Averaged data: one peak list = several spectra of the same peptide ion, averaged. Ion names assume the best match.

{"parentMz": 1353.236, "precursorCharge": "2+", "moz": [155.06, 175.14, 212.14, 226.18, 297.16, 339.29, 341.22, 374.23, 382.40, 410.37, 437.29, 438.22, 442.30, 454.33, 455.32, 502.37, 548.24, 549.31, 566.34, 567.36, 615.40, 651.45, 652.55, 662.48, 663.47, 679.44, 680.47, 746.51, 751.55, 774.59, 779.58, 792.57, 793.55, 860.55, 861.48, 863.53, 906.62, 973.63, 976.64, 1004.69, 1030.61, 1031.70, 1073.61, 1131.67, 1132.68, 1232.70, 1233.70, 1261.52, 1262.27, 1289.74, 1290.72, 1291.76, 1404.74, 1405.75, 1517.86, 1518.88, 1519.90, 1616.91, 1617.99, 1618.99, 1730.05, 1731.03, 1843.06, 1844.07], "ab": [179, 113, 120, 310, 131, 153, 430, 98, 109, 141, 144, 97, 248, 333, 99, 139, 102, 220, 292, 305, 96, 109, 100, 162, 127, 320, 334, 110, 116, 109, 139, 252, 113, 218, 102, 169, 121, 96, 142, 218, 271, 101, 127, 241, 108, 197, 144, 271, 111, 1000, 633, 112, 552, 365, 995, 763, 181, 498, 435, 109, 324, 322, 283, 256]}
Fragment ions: 175.14 y(1), 374.23 y(3), 502.37 y(4), 615.40 y(5), 746.51 y(6), 860.55 y(7), 973.63 y(8), 1030.61 y(9), 1131.67 y(10), 1232.70 y(11), 1289.74 y(12), 1404.74 y(13), 1517.86 y(14), 1616.91 y(15), 1730.05 y(16), 1843.06 y(17), 1261.52 y(24)++, 339.29 b(4), 410.37 b(5), 863.53 b(9), 976.64 b(10), 382.40 a(5), 861.48 y(7) isotope, 1031.70 y(9) isotope, 1132.68 y(10) isotope, 1233.70 y(11) isotope, 1290.72 y(12) isotope, 1405.75 y(13) isotope, 1518.88 y(14) isotope, 1617.99 y(15) isotope, 1731.03 y(16) isotope, 1844.07 y(17) isotope
Shortlist:
- ALPGAPNEILLVLDGTTGLNMLQQAR [99%]
Molecular formula: C118H201N33O37S
Calculated mass: 2704.4582 Da
Explained intensity: 62%
Cleavages seen: 19 of 25
Residues the ladder does not order: A1-L2, P3-G4, P6-I9, Q24-A25

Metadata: Sample source (organism): Zea mays. These are HCD spectra. Low-resolution MS/MS; allow 0.5 m/z on fragment masses.